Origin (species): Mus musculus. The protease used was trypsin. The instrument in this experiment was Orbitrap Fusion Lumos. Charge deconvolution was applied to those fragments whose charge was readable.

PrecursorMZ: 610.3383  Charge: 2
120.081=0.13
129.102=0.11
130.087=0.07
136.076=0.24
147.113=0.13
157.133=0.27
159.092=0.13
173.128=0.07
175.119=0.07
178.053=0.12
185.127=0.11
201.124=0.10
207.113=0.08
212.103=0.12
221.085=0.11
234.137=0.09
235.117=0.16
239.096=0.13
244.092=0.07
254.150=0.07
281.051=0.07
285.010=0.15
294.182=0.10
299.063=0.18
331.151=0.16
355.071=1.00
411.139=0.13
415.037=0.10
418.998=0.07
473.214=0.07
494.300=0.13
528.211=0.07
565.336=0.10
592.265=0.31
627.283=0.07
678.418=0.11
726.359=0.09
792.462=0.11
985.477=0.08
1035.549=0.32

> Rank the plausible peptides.
ALDQNLASLFK
Chance of being right: 0.99

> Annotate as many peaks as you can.
120.081 (imm(F)); 129.102 (y1-H2O); 130.087 (y1-NH3); 147.113 (y1); 157.133 (a2); 185.127 (b2); 294.182 (y2); 494.300 (y4); 565.336 (y5); 678.418 (y6); 792.462 (y7); 1035.549 (y9)

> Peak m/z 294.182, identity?
Identity of m/z 294.182: y2 - the last 2 residues (FK), charge 1+.

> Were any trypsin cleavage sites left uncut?
None present.